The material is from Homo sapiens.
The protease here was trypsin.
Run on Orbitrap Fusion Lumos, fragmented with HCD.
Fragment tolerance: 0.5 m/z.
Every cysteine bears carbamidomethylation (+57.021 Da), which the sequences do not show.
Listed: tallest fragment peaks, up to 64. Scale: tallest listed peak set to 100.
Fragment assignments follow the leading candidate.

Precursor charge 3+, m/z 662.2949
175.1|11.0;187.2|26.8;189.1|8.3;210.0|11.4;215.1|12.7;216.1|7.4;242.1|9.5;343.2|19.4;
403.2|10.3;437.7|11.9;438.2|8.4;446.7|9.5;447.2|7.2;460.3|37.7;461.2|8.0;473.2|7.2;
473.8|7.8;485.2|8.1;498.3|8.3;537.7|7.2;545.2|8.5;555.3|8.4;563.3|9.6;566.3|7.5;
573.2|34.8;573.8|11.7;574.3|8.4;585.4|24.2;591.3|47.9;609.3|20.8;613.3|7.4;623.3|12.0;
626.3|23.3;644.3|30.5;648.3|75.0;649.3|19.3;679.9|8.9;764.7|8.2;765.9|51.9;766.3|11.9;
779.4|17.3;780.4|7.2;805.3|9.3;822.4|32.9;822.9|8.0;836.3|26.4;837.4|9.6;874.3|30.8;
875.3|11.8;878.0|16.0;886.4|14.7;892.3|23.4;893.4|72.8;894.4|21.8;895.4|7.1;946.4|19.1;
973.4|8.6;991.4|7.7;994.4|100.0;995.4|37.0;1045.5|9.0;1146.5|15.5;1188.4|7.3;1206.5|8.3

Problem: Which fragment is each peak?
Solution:
  175.1 y1+
  403.2 y3+
  460.3 y4+
  591.3 y5+
  648.3 y6+
  779.4 y7+
  836.3 y8+
  893.4 y9+
  994.4 y10+
  473.2 b6+
  805.3 b9+
  892.3 b10+
  446.7 b10++
  991.4 b11+
  1206.5 b14+
  874.3 b10-H2O+
  437.7 b10-H2O++
  973.4 b11-H2O+
  537.7 b12-H2O++
  566.3 b13-H2O++
  1188.4 b14-H2O+
  461.2 y4+ M+1
  649.3 y6+ M+1
  780.4 y7+ M+1
  837.4 y8+ M+1
  894.4 y9+ M+1
  995.4 y10+ M+1

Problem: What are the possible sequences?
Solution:
1. LGGGMGSMNSVTGGMGMGLDR (0.99)

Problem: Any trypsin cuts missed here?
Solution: No.